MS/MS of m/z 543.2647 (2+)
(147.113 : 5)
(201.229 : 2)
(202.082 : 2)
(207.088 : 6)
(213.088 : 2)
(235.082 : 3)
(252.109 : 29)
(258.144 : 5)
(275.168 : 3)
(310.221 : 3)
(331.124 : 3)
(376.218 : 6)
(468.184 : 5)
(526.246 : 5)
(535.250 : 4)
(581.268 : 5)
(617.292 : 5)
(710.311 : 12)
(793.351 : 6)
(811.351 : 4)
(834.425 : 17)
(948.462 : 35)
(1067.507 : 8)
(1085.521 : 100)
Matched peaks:
m/z 147.113: y1 +K
m/z 275.168: y2 +Q
m/z 376.218: y3 +T
m/z 834.425: y7
m/z 948.462: y8 +N
m/z 252.109: b2 +HN
m/z 468.184: b4 +SE
m/z 581.268: b5 +L
m/z 710.311: b6 +E
m/z 811.351: b7 +T
m/z 258.144: y2-NH3
m/z 235.082: b2-NH3
m/z 793.351: b7-H2O
m/z 1085.521: parent
m/z 202.082: internal NS
m/z 331.124: internal NSE
Shortlist:
#1 HNSELETQK (prob. 99%)
Modifications: none
Chemical formula: C44H72N14O18
Theoretical neutral mass: 1084.5149 Da
Intensity explained: 88%
Bond coverage: 7 of 8
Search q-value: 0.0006
Neutral mass: 1084.515 Da

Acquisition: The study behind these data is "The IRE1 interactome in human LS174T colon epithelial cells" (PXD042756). organism=Homo sapiens. Sample conditions: strain: LS174T; material: colon epithelial cell line. Proteins were digested with trypsin. Measurements were performed with Q Exactive as the instrument. Charge deconvolution was applied to those fragments whose charge was readable.